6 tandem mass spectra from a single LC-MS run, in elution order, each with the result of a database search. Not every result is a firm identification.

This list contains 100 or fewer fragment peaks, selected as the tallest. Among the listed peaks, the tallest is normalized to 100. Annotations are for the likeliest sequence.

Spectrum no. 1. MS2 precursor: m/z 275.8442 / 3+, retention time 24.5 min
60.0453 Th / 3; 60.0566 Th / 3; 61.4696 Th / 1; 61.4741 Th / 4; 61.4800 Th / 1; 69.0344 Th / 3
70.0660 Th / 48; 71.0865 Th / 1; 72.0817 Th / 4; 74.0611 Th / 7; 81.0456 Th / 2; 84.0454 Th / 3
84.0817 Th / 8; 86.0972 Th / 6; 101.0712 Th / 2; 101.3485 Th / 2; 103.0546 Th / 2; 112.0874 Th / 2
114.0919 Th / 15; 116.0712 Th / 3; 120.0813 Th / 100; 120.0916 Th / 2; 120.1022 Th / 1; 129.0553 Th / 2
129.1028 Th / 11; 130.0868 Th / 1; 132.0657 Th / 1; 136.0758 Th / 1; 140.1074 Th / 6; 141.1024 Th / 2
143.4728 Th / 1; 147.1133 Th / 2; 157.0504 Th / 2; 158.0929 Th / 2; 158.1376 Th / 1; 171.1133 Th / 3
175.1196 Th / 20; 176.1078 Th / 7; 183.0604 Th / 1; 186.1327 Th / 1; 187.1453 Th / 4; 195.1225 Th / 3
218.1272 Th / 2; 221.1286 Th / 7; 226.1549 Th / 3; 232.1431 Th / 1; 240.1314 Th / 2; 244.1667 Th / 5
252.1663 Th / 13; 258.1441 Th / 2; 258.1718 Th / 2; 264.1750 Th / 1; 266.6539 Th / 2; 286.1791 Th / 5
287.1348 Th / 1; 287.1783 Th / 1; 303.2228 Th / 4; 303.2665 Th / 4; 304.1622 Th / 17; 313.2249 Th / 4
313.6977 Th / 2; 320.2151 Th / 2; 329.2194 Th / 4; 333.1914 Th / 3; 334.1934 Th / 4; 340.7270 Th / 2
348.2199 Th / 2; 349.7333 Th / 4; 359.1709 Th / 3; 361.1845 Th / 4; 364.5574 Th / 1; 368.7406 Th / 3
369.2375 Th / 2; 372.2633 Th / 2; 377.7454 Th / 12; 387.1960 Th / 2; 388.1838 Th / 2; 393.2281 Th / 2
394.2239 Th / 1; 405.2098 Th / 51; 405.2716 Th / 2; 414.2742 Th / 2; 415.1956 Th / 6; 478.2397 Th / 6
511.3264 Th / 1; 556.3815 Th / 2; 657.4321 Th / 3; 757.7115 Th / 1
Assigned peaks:
- 70.0660: imm P
- 74.0611: y1^2
- 84.0817: imm K-17
- 129.1028: y1-18
- 130.0868: y1-17
- 141.1024: a2
- 147.1133: y1
- 186.1327: y4^3
- 226.1549: y2-18
- 244.1667: y2
- 252.1663: y6^3
- 320.2151: y5-18^2
- 329.2194: y5^2
- 368.7406: y6-18^2
- 369.2375: y6-17^2
- 372.2633: y3
- 377.7454: y6^2
- 556.3815: y4
- 657.4321: y5
Ranking: {"APTK(+56.03)KPK": "fair"}

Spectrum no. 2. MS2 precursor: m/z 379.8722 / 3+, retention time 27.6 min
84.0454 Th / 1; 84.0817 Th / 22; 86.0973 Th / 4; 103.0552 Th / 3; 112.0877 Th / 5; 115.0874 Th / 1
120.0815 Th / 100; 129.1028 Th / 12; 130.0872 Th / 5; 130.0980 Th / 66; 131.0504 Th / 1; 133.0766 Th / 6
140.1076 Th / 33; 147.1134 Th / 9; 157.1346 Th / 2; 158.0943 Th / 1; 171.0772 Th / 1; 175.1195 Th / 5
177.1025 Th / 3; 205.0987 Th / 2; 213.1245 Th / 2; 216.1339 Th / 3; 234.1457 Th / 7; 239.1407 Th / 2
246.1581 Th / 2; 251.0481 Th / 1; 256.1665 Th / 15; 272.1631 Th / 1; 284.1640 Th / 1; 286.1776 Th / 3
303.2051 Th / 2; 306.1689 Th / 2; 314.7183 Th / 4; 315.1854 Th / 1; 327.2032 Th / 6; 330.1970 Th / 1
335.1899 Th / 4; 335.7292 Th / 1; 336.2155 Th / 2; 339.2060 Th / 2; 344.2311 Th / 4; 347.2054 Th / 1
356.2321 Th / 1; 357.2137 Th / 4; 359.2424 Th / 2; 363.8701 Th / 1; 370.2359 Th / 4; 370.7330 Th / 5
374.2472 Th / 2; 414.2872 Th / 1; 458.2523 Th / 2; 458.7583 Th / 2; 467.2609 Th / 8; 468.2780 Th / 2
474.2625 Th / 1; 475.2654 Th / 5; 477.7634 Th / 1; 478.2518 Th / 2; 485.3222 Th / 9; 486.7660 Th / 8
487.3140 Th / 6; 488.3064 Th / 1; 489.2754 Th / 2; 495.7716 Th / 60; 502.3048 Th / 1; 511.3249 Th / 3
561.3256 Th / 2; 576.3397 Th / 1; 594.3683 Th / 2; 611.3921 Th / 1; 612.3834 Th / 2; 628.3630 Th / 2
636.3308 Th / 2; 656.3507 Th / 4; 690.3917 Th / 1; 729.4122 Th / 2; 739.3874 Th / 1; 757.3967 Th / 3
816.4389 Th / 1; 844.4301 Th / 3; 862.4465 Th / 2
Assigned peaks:
- 84.0817: imm K-17
- 112.0877: imm R-17
- 120.0815: imm F
- 129.1028: y1-18
- 130.0872: y1-17
- 147.1134: y1
- 177.1025: a2
- 205.0987: b2
- 216.1339: y2-18
- 234.1457: y2
- 286.1776: int K(+56.03)T
- 335.1899: y3
- 458.2523: y8-18^2
- 458.7583: y8-18^2+i
- 467.2609: y8^2
- 486.7660: y9-18^2
- 495.7716: y9^2
- 576.3397: y5
Ranking: {"FGSRNGK(+56.03)TSK": "good"}
Precursor mass error: +0.8 ppm
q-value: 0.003
Residues the ladder does not order: S3-N5, G6-K7

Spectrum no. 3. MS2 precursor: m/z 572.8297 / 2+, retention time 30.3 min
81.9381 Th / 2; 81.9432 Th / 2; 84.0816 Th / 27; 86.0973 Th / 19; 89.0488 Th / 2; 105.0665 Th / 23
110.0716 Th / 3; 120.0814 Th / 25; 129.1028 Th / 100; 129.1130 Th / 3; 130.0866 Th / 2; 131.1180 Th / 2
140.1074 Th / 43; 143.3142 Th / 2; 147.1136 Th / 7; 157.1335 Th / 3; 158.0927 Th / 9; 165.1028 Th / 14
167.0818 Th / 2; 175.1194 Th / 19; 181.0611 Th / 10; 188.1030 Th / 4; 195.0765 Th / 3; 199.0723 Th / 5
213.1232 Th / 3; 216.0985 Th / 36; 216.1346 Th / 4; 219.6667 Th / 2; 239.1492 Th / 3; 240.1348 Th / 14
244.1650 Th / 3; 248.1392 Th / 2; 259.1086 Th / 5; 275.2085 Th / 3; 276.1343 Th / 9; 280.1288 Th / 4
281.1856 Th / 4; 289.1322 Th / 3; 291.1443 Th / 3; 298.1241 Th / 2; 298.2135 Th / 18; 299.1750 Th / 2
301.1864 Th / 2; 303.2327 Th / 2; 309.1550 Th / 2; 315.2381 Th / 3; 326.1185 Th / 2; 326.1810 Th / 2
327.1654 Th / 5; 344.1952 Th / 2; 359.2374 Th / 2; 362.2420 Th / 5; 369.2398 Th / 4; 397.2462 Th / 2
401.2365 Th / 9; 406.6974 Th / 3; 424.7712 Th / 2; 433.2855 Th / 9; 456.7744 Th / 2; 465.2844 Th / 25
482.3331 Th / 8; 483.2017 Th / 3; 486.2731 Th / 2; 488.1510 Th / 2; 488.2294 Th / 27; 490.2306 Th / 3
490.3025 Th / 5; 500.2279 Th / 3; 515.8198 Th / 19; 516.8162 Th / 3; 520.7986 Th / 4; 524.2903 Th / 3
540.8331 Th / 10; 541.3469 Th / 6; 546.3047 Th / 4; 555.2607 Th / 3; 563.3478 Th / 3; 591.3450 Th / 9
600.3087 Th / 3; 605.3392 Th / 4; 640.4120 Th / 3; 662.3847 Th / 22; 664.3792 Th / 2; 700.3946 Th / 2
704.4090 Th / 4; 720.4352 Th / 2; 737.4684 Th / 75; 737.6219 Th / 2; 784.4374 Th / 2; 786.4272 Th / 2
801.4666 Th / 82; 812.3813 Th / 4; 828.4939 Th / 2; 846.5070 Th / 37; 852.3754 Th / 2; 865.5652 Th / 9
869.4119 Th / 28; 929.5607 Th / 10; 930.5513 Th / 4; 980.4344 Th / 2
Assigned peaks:
- 84.0816: imm K-17
- 129.1130: imm R
- 158.0927: y1-17
- 175.1194: y1
- 188.1030: a2
- 199.0723: b2-17
- 216.0985: b2
- 326.1810: b3-18
- 327.1654: b3-17
- 344.1952: b3
- 359.2374: y2
- 369.2398: y6-64^2
- 401.2365: y6^2
- 433.2855: y7-64^2
- 456.7744: y7-17^2
- 465.2844: y7^2
- 520.7986: y8-17^2
- 540.8331: precursor-64^2
- 541.3469: y4-64
- 605.3392: y4
- 640.4120: y5-64
- 704.4090: y5
- 737.4684: y6-64
- 784.4374: y6-17
- 801.4666: y6
- 865.5652: y7-64
- 929.5607: y7
Ranking: {"SQKPVM(+15.99)VK(+56.03)R": "good"}
Precursor mass error: +1.3 ppm
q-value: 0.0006
Residues the ladder does not order: S1-Q2, M6-V7

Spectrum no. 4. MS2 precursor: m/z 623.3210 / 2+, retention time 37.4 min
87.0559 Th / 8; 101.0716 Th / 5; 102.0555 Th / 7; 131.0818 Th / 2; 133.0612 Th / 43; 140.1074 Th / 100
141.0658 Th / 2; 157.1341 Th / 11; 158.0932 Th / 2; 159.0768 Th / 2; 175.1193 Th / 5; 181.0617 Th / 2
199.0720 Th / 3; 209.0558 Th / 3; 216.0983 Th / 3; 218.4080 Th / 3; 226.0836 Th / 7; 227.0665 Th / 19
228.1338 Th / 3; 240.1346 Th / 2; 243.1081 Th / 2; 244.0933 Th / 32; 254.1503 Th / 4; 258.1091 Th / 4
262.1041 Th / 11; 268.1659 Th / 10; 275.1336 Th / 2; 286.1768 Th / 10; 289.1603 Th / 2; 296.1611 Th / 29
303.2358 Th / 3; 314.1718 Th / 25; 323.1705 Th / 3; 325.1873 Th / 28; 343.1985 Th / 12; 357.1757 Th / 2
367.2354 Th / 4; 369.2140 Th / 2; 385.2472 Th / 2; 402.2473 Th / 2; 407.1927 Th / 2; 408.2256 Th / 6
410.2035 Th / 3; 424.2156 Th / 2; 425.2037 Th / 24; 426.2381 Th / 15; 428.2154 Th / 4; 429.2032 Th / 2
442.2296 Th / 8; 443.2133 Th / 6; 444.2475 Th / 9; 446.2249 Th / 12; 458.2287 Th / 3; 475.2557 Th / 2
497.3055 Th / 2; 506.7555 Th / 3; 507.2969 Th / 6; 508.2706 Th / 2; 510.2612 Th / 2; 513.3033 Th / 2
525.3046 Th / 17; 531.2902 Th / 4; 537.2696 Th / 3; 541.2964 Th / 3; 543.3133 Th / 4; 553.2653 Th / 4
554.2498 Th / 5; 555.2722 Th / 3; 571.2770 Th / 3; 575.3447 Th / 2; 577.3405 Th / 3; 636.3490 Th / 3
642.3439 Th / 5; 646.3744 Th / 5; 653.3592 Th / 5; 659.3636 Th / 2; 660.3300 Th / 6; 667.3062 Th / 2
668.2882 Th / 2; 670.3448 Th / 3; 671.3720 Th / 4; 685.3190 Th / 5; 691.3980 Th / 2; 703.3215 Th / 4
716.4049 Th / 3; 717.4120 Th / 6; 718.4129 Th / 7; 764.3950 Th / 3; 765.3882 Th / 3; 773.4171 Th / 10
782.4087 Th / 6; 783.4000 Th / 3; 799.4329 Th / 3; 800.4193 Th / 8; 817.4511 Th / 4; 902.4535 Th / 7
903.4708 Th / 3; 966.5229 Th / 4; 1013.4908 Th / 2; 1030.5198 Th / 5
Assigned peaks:
- 87.0559: imm N
- 101.0716: imm Q
- 102.0555: imm E
- 131.0818: a2
- 133.0612: y1
- 141.0658: b2-18
- 159.0768: b2
- 244.0933: y2-18
- 262.1041: y2
- 325.1873: b3-18
- 343.1985: b3
- 357.1757: int VQE
- 367.2354: int K(+56.03)TV-18
- 385.2472: int K(+56.03)TV
- 425.2037: int EK(+56.03)E-18
- 426.2381: b4-18
- 428.2154: y3-18
- 429.2032: y3-17
- 442.2296: int QEK(+56.03)
- 443.2133: int EK(+56.03)E
- 444.2475: b4
- 446.2249: y3
- 458.2287: int TVQE
- 513.3033: int K(+56.03)TVQ
- 525.3046: b5-18
- 541.2964: int VQEK(+56.03)
- 543.3133: b5
- 571.2770: int QEK(+56.03)E
- 653.3592: b6-18
- 671.3720: b6
- 685.3190: y5-18
- 703.3215: y5
- 782.4087: b7-18
- 783.4000: b7-17
- 800.4193: b7
- 966.5229: b8-18
Ranking: {"GTK(+56.03)TVQEK(+56.03)EN": "good"}
Precursor mass error: +2.1 ppm
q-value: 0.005
Residues the ladder does not order: G1-T2

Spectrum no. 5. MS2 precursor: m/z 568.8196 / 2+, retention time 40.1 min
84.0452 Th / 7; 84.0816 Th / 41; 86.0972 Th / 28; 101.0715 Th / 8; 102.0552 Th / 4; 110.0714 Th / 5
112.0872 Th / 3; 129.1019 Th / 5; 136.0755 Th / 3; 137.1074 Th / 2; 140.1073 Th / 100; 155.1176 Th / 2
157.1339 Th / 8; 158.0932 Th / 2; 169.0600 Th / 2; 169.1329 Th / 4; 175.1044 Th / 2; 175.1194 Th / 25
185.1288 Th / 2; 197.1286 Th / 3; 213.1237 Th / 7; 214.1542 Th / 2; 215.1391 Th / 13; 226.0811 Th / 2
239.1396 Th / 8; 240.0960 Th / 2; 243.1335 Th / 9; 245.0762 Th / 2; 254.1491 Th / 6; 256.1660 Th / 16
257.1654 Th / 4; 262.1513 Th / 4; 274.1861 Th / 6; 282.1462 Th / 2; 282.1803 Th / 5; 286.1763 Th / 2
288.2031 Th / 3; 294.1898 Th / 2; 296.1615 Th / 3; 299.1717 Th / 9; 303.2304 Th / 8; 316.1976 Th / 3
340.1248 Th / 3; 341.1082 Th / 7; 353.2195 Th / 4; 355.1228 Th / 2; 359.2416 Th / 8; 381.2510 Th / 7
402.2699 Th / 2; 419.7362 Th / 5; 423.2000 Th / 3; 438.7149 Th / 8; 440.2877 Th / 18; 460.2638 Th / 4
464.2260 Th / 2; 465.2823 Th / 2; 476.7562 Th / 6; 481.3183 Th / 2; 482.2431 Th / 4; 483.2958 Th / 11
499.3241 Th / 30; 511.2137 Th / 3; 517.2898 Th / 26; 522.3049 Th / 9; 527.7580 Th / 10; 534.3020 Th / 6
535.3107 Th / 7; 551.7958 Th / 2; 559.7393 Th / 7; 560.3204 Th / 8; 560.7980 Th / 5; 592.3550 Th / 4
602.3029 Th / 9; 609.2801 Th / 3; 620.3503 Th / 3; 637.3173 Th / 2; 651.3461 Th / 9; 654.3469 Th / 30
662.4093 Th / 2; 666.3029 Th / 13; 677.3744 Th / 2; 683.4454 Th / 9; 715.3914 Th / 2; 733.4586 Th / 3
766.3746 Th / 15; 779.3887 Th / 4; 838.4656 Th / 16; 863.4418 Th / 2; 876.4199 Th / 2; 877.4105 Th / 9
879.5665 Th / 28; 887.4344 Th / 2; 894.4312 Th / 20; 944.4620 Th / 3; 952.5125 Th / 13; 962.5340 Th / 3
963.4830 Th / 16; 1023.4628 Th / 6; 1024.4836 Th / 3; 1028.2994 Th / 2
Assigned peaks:
- 84.0816: imm K-17
- 110.0714: imm H
- 112.0872: imm R-17
- 157.1339: a1
- 158.0932: y1-17
- 175.1194: y1
- 185.1288: b1
- 257.1654: y2-17
- 274.1861: y2
- 282.1462: b2-17
- 299.1717: b2
- 419.7362: y6^2
- 460.2638: y3
- 465.2823: b3-18
- 476.7562: y7^2
- 483.2958: b3
- 517.2898: y4
- 592.3550: a4
- 620.3503: b4
- 637.3173: y5-17
- 654.3469: y5
- 677.3744: b5
- 838.4656: y6
- 863.4418: b6
- 952.5125: y7
- 962.5340: b7
Ranking: {"(+56.03)-KNK(+56.03)HGWVR": "tentative", "K(+56.03)NK(+56.03)HGWVR": "tentative"}

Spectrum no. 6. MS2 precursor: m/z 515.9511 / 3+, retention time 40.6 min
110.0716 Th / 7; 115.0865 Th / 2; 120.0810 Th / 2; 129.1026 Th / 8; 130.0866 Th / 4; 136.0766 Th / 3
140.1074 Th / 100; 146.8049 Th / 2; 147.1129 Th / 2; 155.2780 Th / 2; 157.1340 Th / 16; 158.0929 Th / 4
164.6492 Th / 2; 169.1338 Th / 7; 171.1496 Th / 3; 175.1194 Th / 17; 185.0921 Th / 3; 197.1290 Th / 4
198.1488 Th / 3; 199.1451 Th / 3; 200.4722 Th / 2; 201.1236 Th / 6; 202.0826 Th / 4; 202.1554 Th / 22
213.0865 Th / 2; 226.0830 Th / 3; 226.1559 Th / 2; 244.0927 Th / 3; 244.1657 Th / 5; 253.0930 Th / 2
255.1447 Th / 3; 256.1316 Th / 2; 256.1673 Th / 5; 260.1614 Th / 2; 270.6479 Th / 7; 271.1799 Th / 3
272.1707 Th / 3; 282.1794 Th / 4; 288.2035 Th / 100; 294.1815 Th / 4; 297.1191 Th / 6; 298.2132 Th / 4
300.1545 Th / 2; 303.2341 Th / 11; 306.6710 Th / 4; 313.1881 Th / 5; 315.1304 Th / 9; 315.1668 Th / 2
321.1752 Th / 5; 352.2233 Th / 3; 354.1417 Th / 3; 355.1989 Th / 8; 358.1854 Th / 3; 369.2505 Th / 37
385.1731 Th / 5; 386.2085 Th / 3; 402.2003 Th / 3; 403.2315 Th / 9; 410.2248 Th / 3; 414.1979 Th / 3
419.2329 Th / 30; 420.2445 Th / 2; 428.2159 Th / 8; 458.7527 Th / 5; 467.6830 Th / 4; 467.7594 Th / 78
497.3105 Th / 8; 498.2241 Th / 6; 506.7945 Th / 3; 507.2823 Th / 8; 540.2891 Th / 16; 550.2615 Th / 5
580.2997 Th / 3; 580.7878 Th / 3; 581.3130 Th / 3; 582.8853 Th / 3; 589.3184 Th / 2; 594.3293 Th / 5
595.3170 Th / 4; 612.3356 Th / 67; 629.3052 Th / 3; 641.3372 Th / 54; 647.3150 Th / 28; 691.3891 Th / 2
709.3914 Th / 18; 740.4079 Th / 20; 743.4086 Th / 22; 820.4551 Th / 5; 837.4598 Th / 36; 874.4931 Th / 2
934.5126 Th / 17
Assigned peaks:
- 110.0716: imm H
- 157.1340: a1
- 158.0929: y1-17
- 169.1338: int PV-28
- 175.1194: y1
- 185.0921: int DP-28
- 197.1290: int PV
- 201.1236: int VT
- 213.0865: int DP
- 244.0927: int QD
- 253.0930: int HD
- 270.6479: y4^2
- 271.1799: y2-17
- 288.2035: y2
- 294.1815: int PPV
- 306.6710: b4^2
- 313.1881: int K(+56.03)Q
- 321.1752: y5^2
- 352.2233: b2-17
- 354.1417: int THD
- 355.1989: b5^2
- 369.2505: b2
- 386.2085: y3-17
- 403.2315: y3
- 410.2248: y7-18^2
- 419.2329: y7^2
- 428.2159: int K(+56.03)QD
- 458.7527: y8-18^2
- 467.7594: y8^2
- 497.3105: b3
- 540.2891: y4
- 550.2615: int PVTHD
- 580.2997: y10-18^2
- 580.7878: y10-17^2
- 594.3293: b4-18
- 612.3356: b4
- 641.3372: y5
- 647.3150: int PPVTHD
- 709.3914: b5
- 740.4079: y6
- 837.4598: y7
- 934.5126: y8
Ranking: {"(+56.03)-KK(+56.03)QDPPVTHDLR": "tentative", "K(+56.03)K(+56.03)QDPPVTHDLR": "speculative"}

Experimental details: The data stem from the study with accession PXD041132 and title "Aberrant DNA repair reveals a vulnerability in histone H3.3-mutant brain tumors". In terms of species, the sample is from Homo sapiens. Recorded for this sample: strain: U2OS; material: cells (histone gel bands from total extract). Digestion: trypsin. The fragmentation method was HCD, and the measurements were made on Q Exactive HF.